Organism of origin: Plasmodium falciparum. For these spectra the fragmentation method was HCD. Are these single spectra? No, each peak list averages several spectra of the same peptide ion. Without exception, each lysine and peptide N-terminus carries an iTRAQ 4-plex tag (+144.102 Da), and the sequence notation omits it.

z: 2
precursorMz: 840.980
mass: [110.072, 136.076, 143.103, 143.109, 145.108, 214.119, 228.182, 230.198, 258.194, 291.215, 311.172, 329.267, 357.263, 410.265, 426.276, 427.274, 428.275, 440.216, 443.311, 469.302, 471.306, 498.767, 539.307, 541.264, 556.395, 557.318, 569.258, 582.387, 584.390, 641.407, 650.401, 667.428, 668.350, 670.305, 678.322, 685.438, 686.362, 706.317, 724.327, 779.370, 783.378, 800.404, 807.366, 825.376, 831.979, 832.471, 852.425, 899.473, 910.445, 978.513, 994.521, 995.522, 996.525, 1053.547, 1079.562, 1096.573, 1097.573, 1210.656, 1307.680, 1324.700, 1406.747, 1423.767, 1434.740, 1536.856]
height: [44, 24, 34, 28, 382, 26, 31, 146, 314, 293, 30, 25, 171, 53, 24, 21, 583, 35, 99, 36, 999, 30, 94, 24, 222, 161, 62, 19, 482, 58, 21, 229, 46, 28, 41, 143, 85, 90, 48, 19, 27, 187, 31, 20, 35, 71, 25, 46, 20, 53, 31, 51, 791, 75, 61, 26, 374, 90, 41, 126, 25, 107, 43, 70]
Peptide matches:
  IVNITPVNEEHK (confidence 0.99)
Elemental formula: C69[13C]6H125N19[15N]2O22
Matched intensity: 89%
Bonds covered: 11 of 11
Stretches of unproven order: none
Interpreted peaks: 291.215: y1, 428.275: y2, 557.318: y3, 686.362: y4, 800.404: y5, 899.473: y6, 996.525: y7, 498.767: y7^2, 1097.573: y8, 1210.656: y9, 1324.700: y10, 1423.767: y11, 258.194: b1, 357.263: b2, 471.306: b3, 584.390: b4, 685.438: b5, 410.265: y2-18, 539.307: y3-18, 668.350: y4-18, 783.378: y5-17, 978.513: y7-18, 1079.562: y8-18, 1307.680: y10-17, 1406.747: y11-17, 667.428: b5-18, 230.198: a1, 329.267: a2, 443.311: a3, 556.395: a4, 831.979: precursor-18^2, 832.471: precursor-17^2, 214.119: internal-VN, 311.172: internal-PVN, 440.216: internal-PVNE, 569.258: internal-PVNEE, 706.317: internal-PVNEEH, 110.072: imm(H), 145.108: cleaved tag